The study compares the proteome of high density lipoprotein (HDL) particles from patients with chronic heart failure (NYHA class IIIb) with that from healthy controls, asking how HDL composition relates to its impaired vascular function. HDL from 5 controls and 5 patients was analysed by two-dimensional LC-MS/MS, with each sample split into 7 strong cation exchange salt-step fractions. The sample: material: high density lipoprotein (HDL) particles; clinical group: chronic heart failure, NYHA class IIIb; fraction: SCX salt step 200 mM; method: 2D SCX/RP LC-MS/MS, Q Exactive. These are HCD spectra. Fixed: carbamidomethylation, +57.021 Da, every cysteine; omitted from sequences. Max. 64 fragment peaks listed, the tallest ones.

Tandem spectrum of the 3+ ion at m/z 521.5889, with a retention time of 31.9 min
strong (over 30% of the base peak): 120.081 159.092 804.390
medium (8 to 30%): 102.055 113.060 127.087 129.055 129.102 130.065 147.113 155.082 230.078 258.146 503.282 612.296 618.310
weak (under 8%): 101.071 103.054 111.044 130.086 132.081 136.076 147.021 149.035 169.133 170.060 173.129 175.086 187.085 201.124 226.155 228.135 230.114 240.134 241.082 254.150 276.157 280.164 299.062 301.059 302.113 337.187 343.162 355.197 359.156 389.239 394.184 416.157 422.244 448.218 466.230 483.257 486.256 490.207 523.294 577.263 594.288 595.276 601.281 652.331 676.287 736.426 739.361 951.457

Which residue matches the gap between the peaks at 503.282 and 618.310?
The residue mass of aspartate (D) is 115.027, which matches the gap of 115.028.

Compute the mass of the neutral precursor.
With 1.00728 as the proton mass, (m/z − 1.00728) × 3 = 1561.745 Da.

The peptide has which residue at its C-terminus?
Lysine (K)

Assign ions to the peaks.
{"147.113": "y1 +K", "276.157": "y2 +E", "389.239": "y3 +L", "503.282": "y4 +N", "618.310": "y5 +D", "804.390": "y6 +W", "951.457": "y7 +F", "155.082": "b2 +GP", "254.150": "b3 +V", "355.197": "b4 +T", "483.257": "b5 +Q", "612.296": "b6 +E", "129.102": "y1-H2O", "130.086": "y1-NH3", "258.146": "y2-H2O", "486.256": "y4-NH3", "601.281": "y5-NH3", "394.184": "y6-NH3^2", "337.187": "b4-H2O", "466.230": "b5-NH3", "594.288": "b6-H2O", "595.276": "b6-NH3", "127.087": "a2", "226.155": "a3", "173.129": "internal-VT-CO", "201.124": "internal-VT", "228.135": "internal-NL", "230.078": "internal-DN", "230.114": "internal-TQ", "302.113": "internal-WD", "343.162": "internal-DNL", "359.156": "internal-TQE", "416.157": "internal-WDN", "101.071": "imm(Q)", "102.055": "imm(E)", "120.081": "imm(F)", "159.092": "imm(W)"}

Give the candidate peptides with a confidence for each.
GPVTQEFWDNLEK (prob. 99%)

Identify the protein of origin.
Apolipoprotein A-I (APOA1, P02647), residues 89 to 101.

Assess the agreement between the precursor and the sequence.
Error in ppm: +2.3 (calculated m/z 521.5877).

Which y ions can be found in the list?
y1, y2, y3, y4, y5, y6 and y7.

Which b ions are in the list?
b2, b3, b4, b5 and b6.